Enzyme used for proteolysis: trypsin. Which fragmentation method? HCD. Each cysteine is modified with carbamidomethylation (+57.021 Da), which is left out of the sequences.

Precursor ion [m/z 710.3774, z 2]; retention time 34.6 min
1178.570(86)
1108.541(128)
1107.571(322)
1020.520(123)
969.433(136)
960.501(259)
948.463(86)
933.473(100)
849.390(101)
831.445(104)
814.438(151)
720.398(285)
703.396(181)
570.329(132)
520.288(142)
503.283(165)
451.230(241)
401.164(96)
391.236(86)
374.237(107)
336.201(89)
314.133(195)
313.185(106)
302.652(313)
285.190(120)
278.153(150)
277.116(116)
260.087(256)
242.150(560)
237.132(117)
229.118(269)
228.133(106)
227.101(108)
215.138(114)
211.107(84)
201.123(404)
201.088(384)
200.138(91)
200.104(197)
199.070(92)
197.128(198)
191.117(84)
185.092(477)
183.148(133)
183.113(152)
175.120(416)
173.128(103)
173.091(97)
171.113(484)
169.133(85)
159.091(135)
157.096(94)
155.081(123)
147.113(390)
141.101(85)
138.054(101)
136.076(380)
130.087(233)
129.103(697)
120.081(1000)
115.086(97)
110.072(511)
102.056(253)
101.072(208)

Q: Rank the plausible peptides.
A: LGAAFEQSIENLK
Conf.: 99%

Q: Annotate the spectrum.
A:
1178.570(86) [?]
1108.541(128) [?]
1107.571(322) [y9]
1020.520(123) [?]
969.433(136) [?]
960.501(259) [y8]
948.463(86) [?]
933.473(100) [?]
849.390(101) [?]
831.445(104) [?]
814.438(151) [y7-NH3]
720.398(285) [?]
703.396(181) [y6]
570.329(132) [?]
520.288(142) [?]
503.283(165) [y4]
451.230(241) [?]
401.164(96) [?]
391.236(86) [?]
374.237(107) [y3]
336.201(89) [?]
314.133(195) [?]
313.185(106) [b4]
302.652(313) [?]
285.190(120) [a4]
278.153(150) [?]
277.116(116) [?]
260.087(256) [?]
242.150(560) [b3]
237.132(117) [?]
229.118(269) [?]
228.133(106) [?]
227.101(108) [?]
215.138(114) [?]
211.107(84) [?]
201.123(404) [?]
201.088(384) [?]
200.138(91) [?]
200.104(197) [int GAA]
199.070(92) [?]
197.128(198) [?]
191.117(84) [?]
185.092(477) [?]
183.148(133) [?]
183.113(152) [?]
175.120(416) [?]
173.128(103) [?]
173.091(97) [?]
171.113(484) [b2]
169.133(85) [?]
159.091(135) [?]
157.096(94) [?]
155.081(123) [?]
147.113(390) [y1]
141.101(85) [?]
138.054(101) [?]
136.076(380) [?]
130.087(233) [y1-NH3]
129.103(697) [y1-H2O]
120.081(1000) [immonium F]
115.086(97) [?]
110.072(511) [?]
102.056(253) [immonium E]
101.072(208) [immonium Q]

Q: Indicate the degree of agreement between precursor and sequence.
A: Calc. m/z 710.3775, error -0.2 ppm.

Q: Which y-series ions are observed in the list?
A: y1, y3, y4, y6, y8 and y9.

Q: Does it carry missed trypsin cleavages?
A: None.

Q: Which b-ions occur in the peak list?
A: b2, b3 and b4.